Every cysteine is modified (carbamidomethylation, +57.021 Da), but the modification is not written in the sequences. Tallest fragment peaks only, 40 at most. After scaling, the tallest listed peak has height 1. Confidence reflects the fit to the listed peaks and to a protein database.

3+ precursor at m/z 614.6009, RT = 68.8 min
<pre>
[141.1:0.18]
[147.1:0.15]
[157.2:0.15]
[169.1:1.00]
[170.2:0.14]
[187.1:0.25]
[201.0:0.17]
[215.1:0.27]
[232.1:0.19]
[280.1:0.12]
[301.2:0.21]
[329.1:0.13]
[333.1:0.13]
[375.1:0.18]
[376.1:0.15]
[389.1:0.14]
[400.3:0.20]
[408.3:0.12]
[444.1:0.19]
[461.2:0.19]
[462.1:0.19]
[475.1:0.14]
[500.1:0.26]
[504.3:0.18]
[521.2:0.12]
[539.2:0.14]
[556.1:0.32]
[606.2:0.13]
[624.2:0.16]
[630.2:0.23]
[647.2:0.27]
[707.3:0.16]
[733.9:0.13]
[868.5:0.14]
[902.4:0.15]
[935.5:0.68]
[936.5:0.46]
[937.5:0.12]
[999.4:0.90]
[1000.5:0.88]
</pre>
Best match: VDGQSCPVPMM(ox)YQEGK (low, 55%); or VDGQSCPVPM(ox)MYQEGK (low, 45%)
The site of the modification is ambiguous.
Protein: Antithrombin-III (Serpinc1, P32261)
Peak identities, assuming the first: 147.1 -> y1, 333.1 -> y3, 461.2 -> y4, 624.2 -> y5, 902.4 -> y7, 999.4 -> y8, 500.1 -> y8++, 215.1 -> b2, 400.3 -> b4, 647.2 -> b6, 606.2 -> y5-H2O, 630.2 -> b6-NH3, 187.1 -> a2 or y2-NH3

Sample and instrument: The sample derives from Mus musculus. The proteins underwent trypsin digestion. The fragment scans are low resolution (about ±0.5 m/z).